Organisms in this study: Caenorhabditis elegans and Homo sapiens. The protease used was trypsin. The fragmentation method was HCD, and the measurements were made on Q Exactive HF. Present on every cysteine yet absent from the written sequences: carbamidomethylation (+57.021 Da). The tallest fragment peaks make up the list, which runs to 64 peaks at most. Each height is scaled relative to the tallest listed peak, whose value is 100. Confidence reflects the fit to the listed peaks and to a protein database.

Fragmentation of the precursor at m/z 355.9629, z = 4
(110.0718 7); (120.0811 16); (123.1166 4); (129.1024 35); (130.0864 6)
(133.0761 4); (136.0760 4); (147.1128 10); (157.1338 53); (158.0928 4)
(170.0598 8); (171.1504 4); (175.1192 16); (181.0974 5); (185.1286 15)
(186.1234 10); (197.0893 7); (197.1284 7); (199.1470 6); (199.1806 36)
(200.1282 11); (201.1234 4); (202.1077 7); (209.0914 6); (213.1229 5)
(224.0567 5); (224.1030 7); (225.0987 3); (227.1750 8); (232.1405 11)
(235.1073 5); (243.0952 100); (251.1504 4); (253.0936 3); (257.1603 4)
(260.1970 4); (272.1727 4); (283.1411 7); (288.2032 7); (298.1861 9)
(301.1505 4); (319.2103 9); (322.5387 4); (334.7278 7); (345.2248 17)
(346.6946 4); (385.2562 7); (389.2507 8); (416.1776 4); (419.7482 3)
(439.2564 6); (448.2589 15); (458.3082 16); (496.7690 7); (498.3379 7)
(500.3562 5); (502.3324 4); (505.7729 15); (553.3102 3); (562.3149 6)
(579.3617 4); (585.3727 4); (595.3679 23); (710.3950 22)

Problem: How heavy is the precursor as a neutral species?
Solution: The value is 1419.822 Da, the product of (m/z − 1.00728) and 4.

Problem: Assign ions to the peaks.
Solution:
y1 +R 175.1192
y2 +G 232.1405
y3 +L 345.2248
y4 +L 458.3082
y5 +H 595.3679
y5++ 298.1861
y6 +N(deam) 710.3950
y7++ +K 419.7482
y8++ +G 448.2589
y9++ +D 505.7729
y10++ +I 562.3149
b2 +AI 185.1286
y1-NH3 158.0928
y9-H2O++ 496.7690
y10-H2O++ 553.3102
a2 157.1338
internal DGK 301.1505
internal DGKN(deam) 416.1776
immonium H 110.0718

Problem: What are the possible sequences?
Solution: AIIIDGKN(deam)HLLGR
Chance of being right: 99%

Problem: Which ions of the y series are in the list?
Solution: y1, y2, y3, y4, y5, y6, y7, y8, y9 and y10.

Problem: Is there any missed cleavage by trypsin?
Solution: The missed-cleavage count is 1, with no cut after K7.